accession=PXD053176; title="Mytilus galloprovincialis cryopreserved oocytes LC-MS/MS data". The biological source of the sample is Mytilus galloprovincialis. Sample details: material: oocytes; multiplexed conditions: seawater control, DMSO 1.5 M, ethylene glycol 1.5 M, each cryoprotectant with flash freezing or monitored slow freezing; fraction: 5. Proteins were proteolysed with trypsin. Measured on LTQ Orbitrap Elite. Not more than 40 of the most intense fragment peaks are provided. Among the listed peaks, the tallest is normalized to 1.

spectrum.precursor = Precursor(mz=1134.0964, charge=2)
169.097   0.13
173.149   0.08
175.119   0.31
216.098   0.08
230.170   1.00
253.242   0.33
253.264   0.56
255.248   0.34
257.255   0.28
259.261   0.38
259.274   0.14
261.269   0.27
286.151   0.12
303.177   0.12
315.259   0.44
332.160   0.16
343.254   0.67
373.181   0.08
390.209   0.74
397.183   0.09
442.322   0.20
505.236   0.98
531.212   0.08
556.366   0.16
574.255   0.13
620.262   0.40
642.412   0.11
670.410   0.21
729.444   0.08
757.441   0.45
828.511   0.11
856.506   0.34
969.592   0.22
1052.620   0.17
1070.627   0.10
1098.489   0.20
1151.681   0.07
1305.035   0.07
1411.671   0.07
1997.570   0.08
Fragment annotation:
169.097,internal PA
175.119,y1
216.098,internal SQ
230.170,cleaved tag
286.151,y2-NH3
303.177,y2
315.259,a1
332.160,internal PAY
343.254,b1
373.181,y3-NH3
390.209,y3
442.322,b2
505.236,y4
556.366,b3
620.262,y5
642.412,a4
670.410,b4
729.444,a5
757.441,b5
828.511,a6
856.506,b6
969.592,b7
1052.620,b8-H2O
1098.489,y9
1411.671,y12
Best match: [TMT6plex]-LVNNSVITVPAYFN[Deamidated]DSQR (prob. 99%)
PTMs: a TMT 6/10/11-plex tag on the N-terminus and deamidation on N14
Formula: C98[13C]4H160N25[15N]O32
Precursor mass error: -0.6 ppm
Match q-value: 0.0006
Measured neutral mass: 2266.178 Da
Residues the ladder does not order: T8-V9, P10-F13